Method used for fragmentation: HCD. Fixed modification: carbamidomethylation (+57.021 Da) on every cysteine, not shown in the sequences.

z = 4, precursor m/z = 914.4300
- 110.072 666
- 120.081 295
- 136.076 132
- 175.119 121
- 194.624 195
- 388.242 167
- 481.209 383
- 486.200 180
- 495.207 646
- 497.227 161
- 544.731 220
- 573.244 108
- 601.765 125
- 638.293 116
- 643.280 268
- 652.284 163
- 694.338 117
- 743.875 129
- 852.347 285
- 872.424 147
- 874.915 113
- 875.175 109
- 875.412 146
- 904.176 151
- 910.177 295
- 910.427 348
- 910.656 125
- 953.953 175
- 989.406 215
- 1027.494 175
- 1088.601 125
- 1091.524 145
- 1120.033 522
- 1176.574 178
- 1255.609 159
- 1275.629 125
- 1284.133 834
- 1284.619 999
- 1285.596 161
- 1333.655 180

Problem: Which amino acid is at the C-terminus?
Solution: Arginine, symbol R.

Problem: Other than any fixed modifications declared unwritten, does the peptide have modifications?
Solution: Yes. What should be reported: carbamylation on the N-terminus.

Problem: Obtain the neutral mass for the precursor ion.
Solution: 3653.691 Da [(m/z − 1.00728) × 4].

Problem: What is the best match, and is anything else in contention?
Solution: [+43.0058]-DTDRFSSHVGGTLGQFYQEVLWGSPAASDDGRR
Assignment confidence: 0.99

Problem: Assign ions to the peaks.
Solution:
1284.133	y24 2+
110.072	immonium H
495.207	b8 2+
1120.033	y20 2+
910.427	p-NH3 4+ M+1
120.081	immonium F
910.177	p-NH3 4+
852.347	b7
643.280	b12-H2O 2+
989.406	b8
194.624	y3 2+
486.200	b8-H2O 2+
1333.655	y25 2+
1176.574	y21 2+
953.953	y17 2+
1027.494	y18 2+
388.242	y3
652.284	b12 2+
1255.609	y23 2+
872.424	y16 2+
875.412	b23 3+
1091.524	y19 2+
136.076	immonium Y
743.875	y14 2+
601.765	b11 2+
175.119	y1
694.338	y13 2+
874.915	b16 2+

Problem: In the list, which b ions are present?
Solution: b7, b8, b11, b12, b16 and b23.

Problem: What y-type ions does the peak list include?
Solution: y1, y3, y13, y14, y16, y17, y18, y19, y20, y21, y23, y24 and y25.